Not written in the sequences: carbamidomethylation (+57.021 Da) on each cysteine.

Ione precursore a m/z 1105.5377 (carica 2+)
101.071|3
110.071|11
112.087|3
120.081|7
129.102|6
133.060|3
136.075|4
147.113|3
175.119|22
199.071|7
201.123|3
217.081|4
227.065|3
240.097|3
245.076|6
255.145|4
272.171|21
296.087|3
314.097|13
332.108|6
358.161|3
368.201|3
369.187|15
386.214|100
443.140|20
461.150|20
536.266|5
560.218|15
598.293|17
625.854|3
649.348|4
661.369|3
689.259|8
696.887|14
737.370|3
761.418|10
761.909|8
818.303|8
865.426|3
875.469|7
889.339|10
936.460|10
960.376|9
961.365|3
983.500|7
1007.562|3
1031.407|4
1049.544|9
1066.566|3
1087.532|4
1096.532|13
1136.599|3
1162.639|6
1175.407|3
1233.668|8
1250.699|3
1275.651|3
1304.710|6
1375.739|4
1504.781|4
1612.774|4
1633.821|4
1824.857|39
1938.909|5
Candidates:
1) [Formyl]-SESEVEEAAAIIAQRPDNPR	probable
Chemical formula: C91H148N28O36
Theoretical neutral mass: 2209.0611 Da
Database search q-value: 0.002
From protein: Drebrin (Dbn1, Q9QXS6)
Measured neutral mass: 2209.061 Da
Matched peaks:
imm. Q: 101.071
imm. R-NH3: 112.087
y1: 175.119
a2: 217.081
b2-H2O: 227.065
b2: 245.076
y2-NH3: 255.145
y2: 272.171
b3-H2O: 314.097
b3: 332.108
internal EVE: 358.161
y3-H2O: 368.201
y3-NH3: 369.187
y3: 386.214
b4-H2O: 443.140
b4: 461.150
b5: 560.218
y5: 598.293
y11²⁺: 625.854
y12²⁺: 661.369
b6: 689.259
y13²⁺: 696.887
y6-NH3: 737.370
b7: 818.303
y7-NH3: 865.426
y16²⁺: 875.469
b8: 889.339
y8-NH3: 936.460
b9: 960.376
y18²⁺: 983.500
b10: 1031.407
y9-NH3: 1049.544
y9: 1066.566
precursor-H2O²⁺: 1096.532
y10-NH3: 1162.639
y11-NH3: 1233.668
y11: 1250.699
y12-NH3: 1304.710
y13-NH3: 1375.739
y14-NH3: 1504.781
b15: 1612.774
y15-NH3: 1633.821
b17: 1824.857
b18: 1938.909

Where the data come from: Biological source: Mus musculus. The protease used was trypsin. Recorded with HCD fragmentation (instrument: Q Exactive HF).